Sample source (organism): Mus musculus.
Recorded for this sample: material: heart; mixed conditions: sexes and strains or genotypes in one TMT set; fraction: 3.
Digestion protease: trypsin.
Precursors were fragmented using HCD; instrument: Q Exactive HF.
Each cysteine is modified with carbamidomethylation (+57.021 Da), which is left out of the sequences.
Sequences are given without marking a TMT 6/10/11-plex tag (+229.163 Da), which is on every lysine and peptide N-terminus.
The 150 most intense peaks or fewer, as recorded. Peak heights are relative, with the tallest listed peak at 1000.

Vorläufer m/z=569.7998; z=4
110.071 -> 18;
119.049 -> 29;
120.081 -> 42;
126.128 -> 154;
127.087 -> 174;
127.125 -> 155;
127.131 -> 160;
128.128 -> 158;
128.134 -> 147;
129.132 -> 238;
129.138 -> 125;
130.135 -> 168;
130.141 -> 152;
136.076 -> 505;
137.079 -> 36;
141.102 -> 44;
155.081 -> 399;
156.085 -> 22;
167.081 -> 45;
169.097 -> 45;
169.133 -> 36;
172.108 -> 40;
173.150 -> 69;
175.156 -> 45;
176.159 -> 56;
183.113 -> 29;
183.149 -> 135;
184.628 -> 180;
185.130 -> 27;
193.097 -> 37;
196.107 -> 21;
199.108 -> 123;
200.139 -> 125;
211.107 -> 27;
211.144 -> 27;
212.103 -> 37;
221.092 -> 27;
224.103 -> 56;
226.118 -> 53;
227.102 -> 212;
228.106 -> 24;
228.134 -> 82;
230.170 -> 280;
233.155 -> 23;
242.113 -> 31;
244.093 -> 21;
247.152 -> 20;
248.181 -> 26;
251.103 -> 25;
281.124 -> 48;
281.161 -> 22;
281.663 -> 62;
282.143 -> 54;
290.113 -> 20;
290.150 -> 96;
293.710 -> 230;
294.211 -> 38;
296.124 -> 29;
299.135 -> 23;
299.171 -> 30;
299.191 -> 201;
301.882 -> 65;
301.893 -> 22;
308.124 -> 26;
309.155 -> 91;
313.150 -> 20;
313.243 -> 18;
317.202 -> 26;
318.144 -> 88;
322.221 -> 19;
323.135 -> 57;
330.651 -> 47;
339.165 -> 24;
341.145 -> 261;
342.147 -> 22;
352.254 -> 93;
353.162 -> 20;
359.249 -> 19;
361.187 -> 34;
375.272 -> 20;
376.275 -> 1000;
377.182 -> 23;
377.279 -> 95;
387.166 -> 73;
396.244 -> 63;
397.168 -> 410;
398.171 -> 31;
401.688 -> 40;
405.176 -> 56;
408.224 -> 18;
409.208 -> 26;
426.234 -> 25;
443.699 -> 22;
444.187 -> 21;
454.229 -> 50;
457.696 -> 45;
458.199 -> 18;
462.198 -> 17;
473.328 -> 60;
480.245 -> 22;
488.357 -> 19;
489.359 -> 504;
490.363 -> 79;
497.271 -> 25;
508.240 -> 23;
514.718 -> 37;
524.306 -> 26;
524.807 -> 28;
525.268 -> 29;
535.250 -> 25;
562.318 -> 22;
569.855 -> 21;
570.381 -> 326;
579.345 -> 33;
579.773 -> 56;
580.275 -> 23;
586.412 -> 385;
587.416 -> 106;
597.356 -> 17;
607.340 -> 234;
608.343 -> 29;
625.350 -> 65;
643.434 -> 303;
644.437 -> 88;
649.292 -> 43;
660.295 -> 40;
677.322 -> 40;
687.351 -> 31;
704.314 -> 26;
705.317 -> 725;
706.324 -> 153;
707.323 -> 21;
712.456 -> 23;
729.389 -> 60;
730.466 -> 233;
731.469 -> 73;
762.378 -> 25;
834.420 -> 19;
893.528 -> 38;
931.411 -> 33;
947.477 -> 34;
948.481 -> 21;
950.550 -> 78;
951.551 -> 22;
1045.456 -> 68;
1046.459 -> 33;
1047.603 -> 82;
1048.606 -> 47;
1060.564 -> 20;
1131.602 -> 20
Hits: {"S(+79.97)PPNPENIAPGYSGPLK": "98%"}
Modified residues: phosphorylation on S1 | Theoretical neutral mass: 2275.1655 Da | Precursor error: +2.0 ppm | Backbone bonds with an ion: 12 of 16 | Precursor neutral mass: 2275.170 Da
Ions assigned:
y1	376.275
b4	705.317
immonium Y	136.076
y2	489.359
b1	397.168
internal PG	155.081
y3	586.412
y4	643.434
intact tag	230.170
internal NPE	341.145
reporter ion	129.132
b4-H3PO4	607.340
y5	730.466
y3++	293.710
internal PE	227.102
internal PG-CO	127.087
reporter ion	130.135
reporter ion	127.131
reporter ion	128.128
reporter ion	127.125
reporter ion	126.128
b4 isotope	706.324
reporter ion	130.141
reporter ion	128.134
internal PL-CO	183.149
internal NI-CO	200.139
reporter ion	129.138
internal PE-CO	199.108
y3 isotope	587.416
y1 isotope	377.279
internal PPN	309.155
internal PGY	318.144
y4 isotope	644.437
y8	1047.603
internal NI	228.134
y2 isotope	490.363
y7	950.550
y5 isotope	731.469
b7	1045.456
b2-H3PO4	396.244
y12-NH3++	729.389
internal NPE-H2O	323.135
internal SGP-H2O	224.103
internal PGYS	405.176
internal APG	226.118
internal PENI	454.229
y8 isotope	1048.606
internal AP	169.097
internal AP-CO	141.102
internal PPNPEN	649.292
a4	677.322
y3++ isotope	294.211
y6	893.528
internal PN	212.103
internal GY-CO	193.097
immonium Y isotope	137.079
b7-H3PO4	947.477
b6	931.411
b7 isotope	1046.459
internal SGP	242.113
b1 isotope	398.171
internal NIA	299.171
internal PENIA	525.268
b4-H3PO4 isotope	608.343
y8++ isotope	524.807
internal IA	185.130
internal PL	211.144
internal GY	221.092
internal GYS	308.124
y8++	524.306
internal PPNPE	535.250
internal YS	251.103
internal PE isotope	228.106
y5-H2O	712.456
internal NPE isotope	342.147
internal PG isotope	156.085
y7 isotope	951.551
b7-H3PO4 isotope	948.481
b4 2nd isotope	707.323
internal EN	244.093
b9-H3PO4	1131.602
b8-H3PO4	1060.564
internal GYS-H2O	290.113
y1-NH3	359.249
y4++	322.221
internal PGYSG	462.198